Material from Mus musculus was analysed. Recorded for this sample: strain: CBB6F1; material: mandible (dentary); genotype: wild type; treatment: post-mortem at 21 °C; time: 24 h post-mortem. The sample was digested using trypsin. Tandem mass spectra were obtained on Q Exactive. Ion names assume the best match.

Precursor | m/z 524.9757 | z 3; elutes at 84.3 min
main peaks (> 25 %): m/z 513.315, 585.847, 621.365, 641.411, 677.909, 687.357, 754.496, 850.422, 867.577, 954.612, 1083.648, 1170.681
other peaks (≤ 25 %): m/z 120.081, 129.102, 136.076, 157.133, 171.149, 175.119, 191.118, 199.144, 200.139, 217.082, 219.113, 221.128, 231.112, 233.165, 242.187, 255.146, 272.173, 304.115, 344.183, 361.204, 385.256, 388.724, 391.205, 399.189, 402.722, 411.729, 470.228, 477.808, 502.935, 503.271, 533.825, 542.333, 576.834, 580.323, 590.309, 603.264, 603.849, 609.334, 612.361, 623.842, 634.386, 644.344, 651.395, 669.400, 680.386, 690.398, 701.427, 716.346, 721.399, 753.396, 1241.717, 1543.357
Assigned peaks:
954.61,y8
754.50,y6
641.41,y5
1170.68,y10
621.37,y11^2
585.85,y10^2
867.58,y7
1083.65,y9
513.32,y4
677.91,y12^2
191.12,a2
120.08,immonium F
477.81,y8^2
1241.72,y11
219.11,b2
272.17,y2
576.83,y10-H2O^2
385.26,y3
612.36,y11-H2O^2
669.40,y12-NH3^2
175.12,y1
255.15,y2-NH3
217.08,internal SE
242.19,internal IK
542.33,y9^2
533.83,y9-NH3^2
304.12,internal SES
Interpretation: AFLASESLIKQIPR
Est. probability: 99%
Mods: none
Elemental formula: C72H121N19O20
Cleavages seen: 12 of 13